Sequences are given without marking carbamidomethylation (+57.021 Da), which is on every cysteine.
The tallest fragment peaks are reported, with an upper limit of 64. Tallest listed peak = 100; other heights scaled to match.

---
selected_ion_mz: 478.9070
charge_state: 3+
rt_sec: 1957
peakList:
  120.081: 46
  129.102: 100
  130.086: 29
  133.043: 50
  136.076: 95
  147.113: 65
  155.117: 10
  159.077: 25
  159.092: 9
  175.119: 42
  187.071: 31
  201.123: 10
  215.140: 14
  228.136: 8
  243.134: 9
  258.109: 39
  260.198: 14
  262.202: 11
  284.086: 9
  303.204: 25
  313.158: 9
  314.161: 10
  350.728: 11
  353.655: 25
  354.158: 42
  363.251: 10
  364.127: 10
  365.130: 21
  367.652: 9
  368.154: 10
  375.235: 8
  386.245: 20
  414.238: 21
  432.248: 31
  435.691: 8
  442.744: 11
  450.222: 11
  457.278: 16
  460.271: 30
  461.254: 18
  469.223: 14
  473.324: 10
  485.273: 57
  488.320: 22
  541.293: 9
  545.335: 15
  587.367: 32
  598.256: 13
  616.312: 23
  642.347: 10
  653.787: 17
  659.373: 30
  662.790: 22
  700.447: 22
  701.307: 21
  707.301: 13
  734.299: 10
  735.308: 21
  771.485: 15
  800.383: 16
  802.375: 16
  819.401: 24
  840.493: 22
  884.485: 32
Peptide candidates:
- KVDAAMCNIEGVK 99%
PTMs: only the fixed ones
Theoretical neutral mass: 1433.7007 Da
Backbone bonds with an ion: 8 of 12
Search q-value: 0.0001
Measured neutral mass: 1433.699 Da
Fragment assignments: 129.102 y1-H2O, 130.086 y1-NH3, 133.043 immonium C(cam), 147.113 y1, 258.109 internal DAA, 303.204 y3, 414.238 b4, 432.248 y4, 457.278 a5, 485.273 b5, 545.335 y5, 616.312 b6, 642.347 y6-NH3, 659.373 y6, 802.375 y7-NH3, 819.401 y7

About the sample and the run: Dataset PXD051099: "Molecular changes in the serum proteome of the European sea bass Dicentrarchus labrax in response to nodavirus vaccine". The material is from Dicentrarchus labrax. Peptides were produced with trypsin as the protease. What were the spectra measured on? Orbitrap Exploris 480.